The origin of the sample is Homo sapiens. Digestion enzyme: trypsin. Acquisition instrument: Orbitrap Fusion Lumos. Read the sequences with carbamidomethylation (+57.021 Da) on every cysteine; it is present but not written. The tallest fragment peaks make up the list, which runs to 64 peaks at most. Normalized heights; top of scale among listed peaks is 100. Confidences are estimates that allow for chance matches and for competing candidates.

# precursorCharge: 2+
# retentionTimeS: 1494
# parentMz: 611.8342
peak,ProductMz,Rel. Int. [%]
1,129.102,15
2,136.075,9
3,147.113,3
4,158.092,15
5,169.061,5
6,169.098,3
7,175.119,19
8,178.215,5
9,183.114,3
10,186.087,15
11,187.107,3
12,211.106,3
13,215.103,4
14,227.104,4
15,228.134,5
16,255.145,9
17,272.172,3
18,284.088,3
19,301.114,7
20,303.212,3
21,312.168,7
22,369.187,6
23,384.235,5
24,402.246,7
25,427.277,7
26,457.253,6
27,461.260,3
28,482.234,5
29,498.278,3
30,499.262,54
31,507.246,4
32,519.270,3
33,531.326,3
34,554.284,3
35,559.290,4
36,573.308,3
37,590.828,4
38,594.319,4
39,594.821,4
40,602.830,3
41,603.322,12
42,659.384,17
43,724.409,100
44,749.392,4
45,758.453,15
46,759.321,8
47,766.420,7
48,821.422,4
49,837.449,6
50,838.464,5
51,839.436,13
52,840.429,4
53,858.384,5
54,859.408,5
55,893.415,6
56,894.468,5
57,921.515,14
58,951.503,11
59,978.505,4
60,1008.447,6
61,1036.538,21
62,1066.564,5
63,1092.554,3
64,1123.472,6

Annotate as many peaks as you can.
* 175.119 = y_1
* 272.172 = y_2
* 457.253 = y_5
* 724.409 = y_8
* 839.436 = y_9
* 228.134 = b_2
* 384.235 = b_3
* 499.262 = b_4
* 766.420 = b_7
* 837.449 = b_8
* 951.503 = b_10
* 158.092 = y_1-NH3
* 255.145 = y_2-NH3
* 312.168 = y_3-NH3
* 369.187 = y_4-NH3
* 821.422 = y_9-H2O
* 978.505 = y_10-NH3
* 1092.554 = y_11-NH3
* 211.106 = b_2-NH3
* 482.234 = b_4-NH3
* 749.392 = b_7-NH3
* 602.830 = prec-H2O^2
* 603.322 = prec-NH3^2
* 186.087 = internal AGG

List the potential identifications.
LNRDPGLAGGPR (confident)

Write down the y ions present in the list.
y1, y2, y5, y8 and y9.